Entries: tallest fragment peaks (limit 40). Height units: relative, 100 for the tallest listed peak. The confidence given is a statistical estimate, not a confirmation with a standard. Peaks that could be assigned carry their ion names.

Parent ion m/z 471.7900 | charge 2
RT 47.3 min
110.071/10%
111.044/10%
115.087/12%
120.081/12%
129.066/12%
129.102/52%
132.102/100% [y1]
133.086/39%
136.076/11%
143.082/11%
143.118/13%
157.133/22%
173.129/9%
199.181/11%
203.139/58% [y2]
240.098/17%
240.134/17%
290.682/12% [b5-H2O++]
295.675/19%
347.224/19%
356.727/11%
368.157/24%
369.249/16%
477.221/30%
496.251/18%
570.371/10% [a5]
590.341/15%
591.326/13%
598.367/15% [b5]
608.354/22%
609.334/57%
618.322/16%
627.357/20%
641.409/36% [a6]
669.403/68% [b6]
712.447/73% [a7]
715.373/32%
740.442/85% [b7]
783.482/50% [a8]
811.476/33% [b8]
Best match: LQRSLAAAL
Confidence: highly likely
Runners-up: none found
PTMs: none
Molecular formula: C41H75N13O12
Monoisotopic mass: 941.5658 Da
Precursor error: -0.4 ppm
Intensity explained: 49%
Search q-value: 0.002
From protein: Tumor necrosis factor receptor type 1-associated DEATH domain protein (TRADD, Q15628)
Protein's organism: Homo sapiens
Order not fixed by the main ion series: L1-L5

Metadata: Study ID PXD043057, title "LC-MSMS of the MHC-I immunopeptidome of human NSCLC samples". The sample comes from Homo sapiens. The peptides were analyzed without enzymatic digestion. Mass spectrometer used: orbitrap.